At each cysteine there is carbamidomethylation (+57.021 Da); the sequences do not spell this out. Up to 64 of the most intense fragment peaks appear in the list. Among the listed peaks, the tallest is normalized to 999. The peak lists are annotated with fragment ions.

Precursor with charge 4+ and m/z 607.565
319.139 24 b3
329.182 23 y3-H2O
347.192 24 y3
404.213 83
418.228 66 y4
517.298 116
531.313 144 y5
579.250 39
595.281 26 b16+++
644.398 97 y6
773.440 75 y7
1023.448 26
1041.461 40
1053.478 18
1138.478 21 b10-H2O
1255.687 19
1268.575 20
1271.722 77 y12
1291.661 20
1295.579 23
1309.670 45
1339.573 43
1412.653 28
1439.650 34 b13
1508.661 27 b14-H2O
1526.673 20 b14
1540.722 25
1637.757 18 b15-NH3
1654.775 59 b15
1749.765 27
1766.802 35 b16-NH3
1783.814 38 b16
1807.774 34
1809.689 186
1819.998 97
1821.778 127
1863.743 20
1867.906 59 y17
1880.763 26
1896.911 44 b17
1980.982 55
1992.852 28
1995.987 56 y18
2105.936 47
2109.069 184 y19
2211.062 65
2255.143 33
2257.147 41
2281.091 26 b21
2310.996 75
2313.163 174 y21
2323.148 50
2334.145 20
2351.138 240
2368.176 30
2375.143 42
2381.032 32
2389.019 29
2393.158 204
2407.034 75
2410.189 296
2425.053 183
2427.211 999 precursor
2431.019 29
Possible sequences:
#1 NGFIQSLKDDPSVSKEILAEAK plus a potassium ion in place of a proton (+37.956 Da), site not determined (90%)
Taxon: Staphylococcus aureus | Neutral mass: 2426.231 Da

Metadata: Species sampled: Homo sapiens. The sample: strain: Caco-2; material: cells. The sample was digested using trypsin. Measured on Q Exactive. The peak lists were processed by MaxQuant, which moves fragments of known charge to their 1+ m/z.